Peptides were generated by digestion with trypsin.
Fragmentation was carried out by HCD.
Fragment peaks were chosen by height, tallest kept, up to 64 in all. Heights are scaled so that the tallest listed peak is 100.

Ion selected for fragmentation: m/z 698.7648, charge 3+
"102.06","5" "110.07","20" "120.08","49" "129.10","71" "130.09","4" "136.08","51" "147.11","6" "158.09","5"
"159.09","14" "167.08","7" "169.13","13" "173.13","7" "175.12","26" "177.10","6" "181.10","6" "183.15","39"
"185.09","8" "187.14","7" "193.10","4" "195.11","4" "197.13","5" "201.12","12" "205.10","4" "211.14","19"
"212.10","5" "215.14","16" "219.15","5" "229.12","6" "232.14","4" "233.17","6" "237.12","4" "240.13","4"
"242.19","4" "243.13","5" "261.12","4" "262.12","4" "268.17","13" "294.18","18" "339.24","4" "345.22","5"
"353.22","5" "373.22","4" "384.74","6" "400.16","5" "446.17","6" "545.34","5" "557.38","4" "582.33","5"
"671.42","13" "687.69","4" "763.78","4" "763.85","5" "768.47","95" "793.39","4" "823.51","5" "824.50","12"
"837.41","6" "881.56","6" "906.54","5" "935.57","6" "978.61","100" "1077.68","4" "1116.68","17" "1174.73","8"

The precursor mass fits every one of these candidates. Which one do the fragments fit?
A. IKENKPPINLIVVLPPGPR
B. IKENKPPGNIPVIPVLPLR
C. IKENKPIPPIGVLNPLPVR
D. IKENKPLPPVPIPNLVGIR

IKENKPLPPVPIPNLVGIR, labeled D. A count of matched b and y ions gives 3 for A, 2 for B, 5 for C and 13 for D.

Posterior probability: 0.99
Assigned peaks: 102.06 (immonium E), 158.09 (y1-NH3), 175.12 (y1), 242.19 (b2), 294.18 (int(PPV)), 339.24 (int(KPL)), 345.22 (y3), 353.22 (b3-H2O), 384.74 (y7++), 557.38 (y5), 671.42 (y6), 768.47 (y7), 823.51 (b7), 881.56 (y8), 978.61 (y9), 1077.68 (y10), 1116.68 (b10), 1174.73 (y11)